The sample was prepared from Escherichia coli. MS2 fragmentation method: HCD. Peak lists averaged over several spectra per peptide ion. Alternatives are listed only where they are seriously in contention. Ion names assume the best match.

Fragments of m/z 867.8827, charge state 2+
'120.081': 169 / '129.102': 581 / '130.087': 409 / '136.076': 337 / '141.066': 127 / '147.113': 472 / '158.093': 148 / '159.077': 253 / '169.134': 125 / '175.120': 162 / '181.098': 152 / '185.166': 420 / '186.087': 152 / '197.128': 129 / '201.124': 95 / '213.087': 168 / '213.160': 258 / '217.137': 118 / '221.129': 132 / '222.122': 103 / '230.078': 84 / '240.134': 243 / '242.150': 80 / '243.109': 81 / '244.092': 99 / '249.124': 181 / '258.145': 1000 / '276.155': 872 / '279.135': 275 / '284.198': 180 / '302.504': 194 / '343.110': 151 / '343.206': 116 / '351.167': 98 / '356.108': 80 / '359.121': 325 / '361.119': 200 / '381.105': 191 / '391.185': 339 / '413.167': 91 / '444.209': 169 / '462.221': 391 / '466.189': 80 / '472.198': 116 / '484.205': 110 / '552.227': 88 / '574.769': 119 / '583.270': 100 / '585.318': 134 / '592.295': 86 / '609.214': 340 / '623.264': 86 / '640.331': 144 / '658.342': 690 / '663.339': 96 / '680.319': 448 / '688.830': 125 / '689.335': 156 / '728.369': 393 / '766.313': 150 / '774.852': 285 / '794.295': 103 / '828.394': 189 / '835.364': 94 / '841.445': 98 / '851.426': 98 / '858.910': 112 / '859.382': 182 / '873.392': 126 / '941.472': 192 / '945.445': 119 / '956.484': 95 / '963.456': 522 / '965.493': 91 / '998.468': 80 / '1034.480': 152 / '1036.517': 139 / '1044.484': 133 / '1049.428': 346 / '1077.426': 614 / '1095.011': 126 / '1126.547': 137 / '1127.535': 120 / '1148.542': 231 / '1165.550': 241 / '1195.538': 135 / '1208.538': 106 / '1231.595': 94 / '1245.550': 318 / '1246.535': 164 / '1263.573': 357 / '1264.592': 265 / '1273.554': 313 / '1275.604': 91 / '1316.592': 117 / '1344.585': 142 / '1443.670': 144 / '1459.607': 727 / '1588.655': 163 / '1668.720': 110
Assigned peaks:
m/z 147.113: y1 +K
m/z 276.155: y2 +E
m/z 391.185: y3 +D
m/z 462.221: y4 +A
m/z 658.342: y6 +PV
m/z 941.472: y8 +PW
m/z 1126.547: y10 +NA
m/z 1263.573: y11 +D[Cation:Na]
m/z 688.830: y12++ +I
m/z 774.852: y14++ +GD
m/z 244.092: b3 +GEG
m/z 359.121: b4 +D
m/z 472.198: b5 +I
m/z 609.214: b6 +D[Cation:Na]
m/z 794.295: b8 +NA
m/z 1077.426: b10 +PW
m/z 1273.554: b12 +PV
m/z 1344.585: b13 +A
m/z 1459.607: b14 +D
m/z 1588.655: b15 +E
m/z 129.102: y1-H2O
m/z 130.087: y1-NH3
m/z 258.145: y2-H2O
m/z 444.209: y4-H2O
m/z 640.331: y6-H2O
m/z 1245.550: y11-H2O
m/z 1246.535: y11-NH3
m/z 680.319: y12-NH3++
m/z 159.077: a2
m/z 1049.428: a10
m/z 1316.592: a13
m/z 158.093: internal NA-CO
m/z 169.134: internal PV-CO
m/z 186.087: internal NA
m/z 197.128: internal PV
m/z 689.335: y12++ isotope
m/z 1127.535: y10 isotope
m/z 1264.592: y11 isotope
Possible identities: {"GEGDIDNAPWPVADEK, carrying a sodium ion in place of a proton (+21.982 Da) at an undetermined site": "99%"}
From protein: Leucine--tRNA ligase (leuS, P07813) | Protein positions: 778-793 | Taxon: Escherichia coli